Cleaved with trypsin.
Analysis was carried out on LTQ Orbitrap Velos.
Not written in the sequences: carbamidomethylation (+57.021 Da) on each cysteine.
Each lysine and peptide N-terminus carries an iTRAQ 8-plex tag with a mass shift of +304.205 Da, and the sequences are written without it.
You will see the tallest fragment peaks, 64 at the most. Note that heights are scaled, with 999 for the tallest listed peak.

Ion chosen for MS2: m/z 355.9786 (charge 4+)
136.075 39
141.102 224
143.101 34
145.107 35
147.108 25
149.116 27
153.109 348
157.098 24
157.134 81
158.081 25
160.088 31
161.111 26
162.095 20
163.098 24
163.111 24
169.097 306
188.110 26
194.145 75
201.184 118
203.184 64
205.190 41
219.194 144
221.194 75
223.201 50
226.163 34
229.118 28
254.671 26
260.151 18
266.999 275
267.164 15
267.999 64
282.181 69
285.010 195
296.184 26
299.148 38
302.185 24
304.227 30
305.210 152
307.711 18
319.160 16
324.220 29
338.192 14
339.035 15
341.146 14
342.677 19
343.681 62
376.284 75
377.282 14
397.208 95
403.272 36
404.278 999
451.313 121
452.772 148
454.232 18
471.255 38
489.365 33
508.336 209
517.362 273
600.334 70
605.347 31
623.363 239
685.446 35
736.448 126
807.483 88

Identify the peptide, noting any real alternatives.
VIPALN[+0.9840]GK, 99%

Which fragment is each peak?
  451.313 y1
  226.163 y1^2+
  508.336 y2
  254.671 y2^2+
  623.363 y3
  736.448 y4
  807.483 y5
  452.772 y6^2+
  404.278 b1
  517.362 b2
  685.446 b4
  376.284 a1
  489.365 a2
  141.102 internal PA-28
  169.097 internal PA
  229.118 internal LN[+0.9840]
  282.181 internal IPA
  397.208 internal PALN[+0.9840]
  305.210 intact tag

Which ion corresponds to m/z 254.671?
m/z 254.671 is identified as y2^2+, representing the last 2 residues (GK), charge 2+.